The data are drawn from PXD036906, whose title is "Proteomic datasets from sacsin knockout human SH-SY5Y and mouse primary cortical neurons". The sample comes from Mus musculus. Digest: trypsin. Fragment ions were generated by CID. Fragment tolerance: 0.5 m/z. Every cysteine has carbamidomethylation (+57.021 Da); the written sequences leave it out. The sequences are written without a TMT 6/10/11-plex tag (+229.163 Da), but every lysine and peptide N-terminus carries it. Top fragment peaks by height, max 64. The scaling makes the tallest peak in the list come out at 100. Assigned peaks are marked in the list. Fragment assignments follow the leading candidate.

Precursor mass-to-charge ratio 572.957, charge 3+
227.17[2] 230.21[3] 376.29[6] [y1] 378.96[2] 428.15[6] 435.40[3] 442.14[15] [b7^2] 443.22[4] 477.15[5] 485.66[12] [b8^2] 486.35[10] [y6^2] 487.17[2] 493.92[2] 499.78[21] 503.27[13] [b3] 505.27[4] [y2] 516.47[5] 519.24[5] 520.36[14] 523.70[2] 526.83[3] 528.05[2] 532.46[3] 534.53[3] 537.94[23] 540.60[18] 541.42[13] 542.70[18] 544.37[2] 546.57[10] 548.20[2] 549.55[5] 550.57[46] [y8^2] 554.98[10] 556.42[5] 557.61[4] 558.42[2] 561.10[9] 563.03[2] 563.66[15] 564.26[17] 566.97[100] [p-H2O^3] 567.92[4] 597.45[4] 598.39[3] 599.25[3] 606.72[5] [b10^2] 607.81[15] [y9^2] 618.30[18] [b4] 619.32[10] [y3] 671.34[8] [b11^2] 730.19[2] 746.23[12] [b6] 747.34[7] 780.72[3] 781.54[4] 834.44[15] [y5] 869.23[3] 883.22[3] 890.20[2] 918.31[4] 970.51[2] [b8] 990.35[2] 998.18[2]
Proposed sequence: SADDGAHSQNEK, 0.99
Mods: only the fixed ones
Chemical formula: C64[13C]8H115N19[15N]2O27
Explained intensity: 50%
Cleavages seen: 8 of 11
From protein: Cytosolic non-specific dipeptidase (Cndp2, Q9D1A2)
Residues: 439-450
Protein's organism: Mus musculus
Observed mass: 1715.849 Da
Termini: one end was not made by the enzyme